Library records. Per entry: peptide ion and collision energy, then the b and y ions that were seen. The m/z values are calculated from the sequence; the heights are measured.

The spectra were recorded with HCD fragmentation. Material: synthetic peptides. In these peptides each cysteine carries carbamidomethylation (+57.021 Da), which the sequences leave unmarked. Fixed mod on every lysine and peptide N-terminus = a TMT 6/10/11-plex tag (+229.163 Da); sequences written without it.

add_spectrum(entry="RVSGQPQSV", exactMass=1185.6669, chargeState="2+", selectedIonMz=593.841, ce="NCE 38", peak_mz=np.array([118.086, 205.118, 333.177, 379.230, 386.271, 427.756, 430.230, 491.785, 535.301, 572.372, 629.393, 757.452, 982.563]), int=np.array([70, 160, 70, 480, 50, 320, 280, 999, 350, 60, 130, 739, 120]), annotation=["y1", "y2", "y3", "b5^2+", "b1", "b6^2+", "y4", "b7^2+", "b8^2+", "b3", "b4", "b5", "b7"])

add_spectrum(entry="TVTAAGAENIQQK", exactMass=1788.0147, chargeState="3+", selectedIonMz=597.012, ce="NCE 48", peak_mz=np.array([331.218, 376.276, 430.286, 504.334, 531.334, 602.371, 632.393, 673.408, 730.430, 745.477, 801.467, 930.509, 1044.552]), int=np.array([440, 929, 420, 420, 619, 999, 250, 450, 949, 40, 320, 130, 80]), annotation=["b1", "y1", "b2", "y2", "b3", "b4", "y3", "b5", "b6", "y4", "b7", "b8", "b9"])

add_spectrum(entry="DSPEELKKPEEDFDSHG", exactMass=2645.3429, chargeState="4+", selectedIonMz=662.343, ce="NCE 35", peak_mz=np.array([213.098, 300.130, 345.197, 415.157, 432.229, 538.994, 562.226, 614.359, 629.358, 657.373, 658.325, 695.715, 739.048, 744.738, 768.058, 783.081, 787.367, 807.987, 812.091, 900.451, 1032.391, 1059.541]), int=np.array([481, 308, 210, 37, 136, 197, 49, 111, 99, 86, 160, 506, 25, 62, 37, 999, 111, 25, 345, 25, 25, 37]), annotation=["y2", "y3", "b1", "y4", "b2", "b8^3+", "y5", "b10^3+", "b7^2+", "b11^3+", "b4", "b12^3+", "y15^3+", "b13^3+", "y16^3+", "b14^3+", "b5", "b8^2+", "b15^3+", "b6", "y9", "y14^2+"])

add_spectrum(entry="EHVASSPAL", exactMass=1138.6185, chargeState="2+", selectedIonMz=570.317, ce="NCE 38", peak_mz=np.array([132.102, 203.139, 300.192, 333.692, 359.213, 377.208, 387.224, 420.724, 469.251, 496.272, 595.340, 666.377, 753.409, 840.441, 1008.531]), int=np.array([80, 130, 739, 609, 170, 170, 70, 110, 40, 999, 509, 519, 280, 300, 50]), annotation=["y1", "y2", "y3", "b4^2+", "b1", "b5^2+", "y4", "b6^2+", "b7^2+", "b2", "b3", "b4", "b5", "b6", "b8"])

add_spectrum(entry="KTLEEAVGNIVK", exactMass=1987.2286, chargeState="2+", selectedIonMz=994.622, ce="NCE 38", peak_mz=np.array([376.276, 475.344, 587.428, 643.890, 688.476, 700.911, 701.411, 702.471, 757.453, 759.493, 858.561, 929.598, 930.602, 1058.641, 1059.645, 1130.682, 1229.751, 1400.815, 1401.815]), int=np.array([999, 370, 300, 160, 240, 350, 160, 150, 160, 290, 150, 210, 180, 160, 140, 340, 210, 270, 180]), annotation=["y1", "y2", "b1", "b8^2+", "b2", "b9^2+", "y11^2+", "y4", "b10^2+", "y5", "y6", "y7", "b4", "y8", "b5", "b6", "b7", "b9", "y11"])

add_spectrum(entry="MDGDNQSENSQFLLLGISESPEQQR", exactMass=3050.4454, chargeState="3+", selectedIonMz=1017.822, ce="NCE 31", peak_mz=np.array([175.119, 431.236, 648.286, 657.331, 744.363, 762.329, 873.406, 890.388, 960.438, 977.420, 1073.522, 1106.462, 1130.544, 1220.505, 1243.628, 1307.537, 1356.712, 1435.596, 1469.796]), int=np.array([36, 48, 84, 385, 409, 96, 277, 253, 650, 120, 373, 337, 999, 132, 361, 108, 193, 156, 60]), annotation=["y1", "y3", "b4", "y5", "y6", "b5", "y7", "b6", "y8", "b7", "y9", "b8", "y10", "b9", "y11", "b10", "y12", "b11", "y13"])

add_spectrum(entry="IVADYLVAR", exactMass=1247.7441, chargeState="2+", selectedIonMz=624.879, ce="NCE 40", peak_mz=np.array([175.119, 246.156, 343.254, 345.224, 442.323, 458.309, 513.360, 621.372, 628.387, 736.399, 791.450, 807.436, 904.534, 906.504, 1003.603, 1074.640]), int=np.array([799, 120, 639, 120, 220, 50, 130, 999, 989, 50, 589, 130, 280, 270, 50, 50]), annotation=["y1", "y2", "b1", "y3", "b2", "y4", "b3", "y5", "b4", "y6", "b5", "y7", "b6", "y8", "b7", "b8"])

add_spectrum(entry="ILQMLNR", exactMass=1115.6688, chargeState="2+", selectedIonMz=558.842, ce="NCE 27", peak_mz=np.array([175.119, 289.162, 343.254, 402.246, 456.338, 533.286, 584.397, 661.345, 715.437, 774.429, 828.521, 942.564]), int=np.array([999, 100, 899, 70, 310, 120, 609, 210, 410, 599, 350, 310]), annotation=["y1", "y2", "b1", "y3", "b2", "y4", "b3", "y5", "b4", "y6", "b5", "b6"])

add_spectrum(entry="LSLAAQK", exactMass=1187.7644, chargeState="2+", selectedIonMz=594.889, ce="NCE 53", peak_mz=np.array([343.254, 376.276, 430.286, 504.334, 543.370, 575.371, 614.407, 646.409, 685.445, 759.493, 846.525]), int=np.array([719, 340, 999, 170, 509, 150, 390, 120, 90, 30, 50]), annotation=["b1", "y1", "b2", "y2", "b3", "y3", "b4", "y4", "b5", "y5", "y6"])

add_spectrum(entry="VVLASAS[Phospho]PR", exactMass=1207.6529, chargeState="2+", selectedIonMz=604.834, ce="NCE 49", peak_mz=np.array([175.119, 272.172, 329.239, 428.307, 541.391, 612.428, 699.460]), int=np.array([959, 799, 999, 819, 549, 290, 150]), annotation=["y1", "y2", "b1", "b2", "b3", "b4", "b5"])

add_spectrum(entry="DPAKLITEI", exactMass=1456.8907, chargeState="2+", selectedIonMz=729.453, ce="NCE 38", peak_mz=np.array([261.145, 345.197, 362.192, 435.776, 442.250, 492.318, 513.287, 548.860, 557.358, 599.384, 663.905, 870.545, 945.618, 983.629, 1016.655, 1096.713, 1113.708]), int=np.array([10, 999, 20, 240, 20, 589, 50, 669, 20, 330, 410, 30, 40, 50, 10, 30, 340]), annotation=["y2", "b1", "y3", "b4^2+", "b2", "b5^2+", "b3", "b6^2+", "y8^2+", "b7^2+", "b8^2+", "b4", "y6", "b5", "y7", "b6", "y8"])

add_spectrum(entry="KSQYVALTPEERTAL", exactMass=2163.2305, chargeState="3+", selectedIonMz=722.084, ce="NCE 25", peak_mz=np.array([294.218, 401.763, 408.217, 458.740, 460.288, 483.295, 532.829, 568.347, 589.330, 624.889, 675.413, 788.461, 815.426, 852.982, 916.473, 1029.557, 1100.595, 1199.663]), int=np.array([40, 170, 120, 70, 60, 270, 639, 619, 290, 759, 999, 400, 569, 80, 250, 160, 230, 60]), annotation=["b1^2+", "b3^2+", "y7^2+", "y8^2+", "y4", "b4^2+", "b5^2+", "b6^2+", "y5", "b7^2+", "b8^2+", "b10^2+", "y7", "b11^2+", "y8", "y9", "y10", "y11"])

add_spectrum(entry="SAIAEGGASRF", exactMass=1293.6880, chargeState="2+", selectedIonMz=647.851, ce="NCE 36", peak_mz=np.array([166.086, 317.202, 322.187, 388.239, 409.219, 480.257, 501.323, 537.278, 565.312, 572.361, 594.299, 701.403, 723.342, 758.425, 794.379, 815.446, 886.483, 907.463, 973.515, 978.500]), int=np.array([80, 480, 60, 739, 50, 30, 749, 60, 689, 739, 999, 759, 210, 230, 559, 689, 420, 330, 220, 400]), annotation=["y1", "b1", "y2", "b2", "y3", "y4", "b3", "y5", "b10^2+", "b4", "y6", "b5", "y7", "b6", "y8", "b7", "b8", "y9", "b9", "y10"])